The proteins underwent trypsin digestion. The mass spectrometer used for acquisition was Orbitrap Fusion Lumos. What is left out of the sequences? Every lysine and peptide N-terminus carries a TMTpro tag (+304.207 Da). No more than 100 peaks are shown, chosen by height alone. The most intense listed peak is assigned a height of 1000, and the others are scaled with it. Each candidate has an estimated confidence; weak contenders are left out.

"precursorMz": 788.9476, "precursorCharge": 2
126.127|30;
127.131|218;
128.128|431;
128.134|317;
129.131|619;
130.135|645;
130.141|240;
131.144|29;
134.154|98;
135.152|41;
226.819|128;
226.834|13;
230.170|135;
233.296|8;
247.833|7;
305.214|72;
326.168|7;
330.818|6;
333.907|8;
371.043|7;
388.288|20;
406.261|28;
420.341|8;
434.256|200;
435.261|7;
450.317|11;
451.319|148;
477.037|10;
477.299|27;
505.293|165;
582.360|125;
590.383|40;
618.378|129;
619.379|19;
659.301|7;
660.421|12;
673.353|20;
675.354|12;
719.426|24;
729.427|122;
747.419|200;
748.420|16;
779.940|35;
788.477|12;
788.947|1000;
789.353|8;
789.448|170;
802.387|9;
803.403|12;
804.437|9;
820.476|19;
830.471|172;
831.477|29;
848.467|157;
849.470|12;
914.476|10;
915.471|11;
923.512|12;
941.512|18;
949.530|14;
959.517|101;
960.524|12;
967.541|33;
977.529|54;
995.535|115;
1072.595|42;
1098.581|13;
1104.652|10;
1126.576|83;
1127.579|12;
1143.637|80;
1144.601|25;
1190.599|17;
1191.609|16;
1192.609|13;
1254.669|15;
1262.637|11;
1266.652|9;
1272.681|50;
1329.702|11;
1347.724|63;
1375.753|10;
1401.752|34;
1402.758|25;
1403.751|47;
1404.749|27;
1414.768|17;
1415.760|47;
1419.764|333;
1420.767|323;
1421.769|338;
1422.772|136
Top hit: EALETFMK
Certainty: 99%
Other possibilities: -
Formula: C59[13C]14H119N11[15N]4O20S | Error: -1.3 ppm | Share of listed intensity explained: 75% | Cleavages seen: 7 of 7 | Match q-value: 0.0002 | Neutral mass: 1575.881 Da | Order not fixed by the main ion series: none
Labelled peaks: 126.127 (tag reporter), 127.131 (tag reporter), 128.128 (tag reporter), 128.134 (tag reporter), 129.131 (tag reporter), 130.135 (tag reporter), 130.141 (tag reporter), 131.144 (tag reporter), 134.154 (tag reporter), 135.152 (tag reporter), 305.214 (intact tag), 406.261 (a1), 434.256 (b1), 435.261 (b1+i), 451.319 (y1), 477.299 (a2), 505.293 (b2), 582.360 (y2), 590.383 (a3), 618.378 (b3), 619.379 (b3+i), 719.426 (a4), 729.427 (y3), 747.419 (b4), 748.420 (b4+i), 779.940 (prec-H2O^2), 788.947 (prec^2), 789.448 (prec^2+i), 820.476 (a5), 830.471 (y4), 831.477 (y4+i), 848.467 (b5), 849.470 (b5+i), 941.512 (y5-H2O), 959.517 (y5), 960.524 (y5+i), 967.541 (a6), 977.529 (b6-H2O), 995.535 (b6), 1072.595 (y6), 1098.581 (a7), 1126.576 (b7), 1127.579 (b7+i), 1143.637 (y7)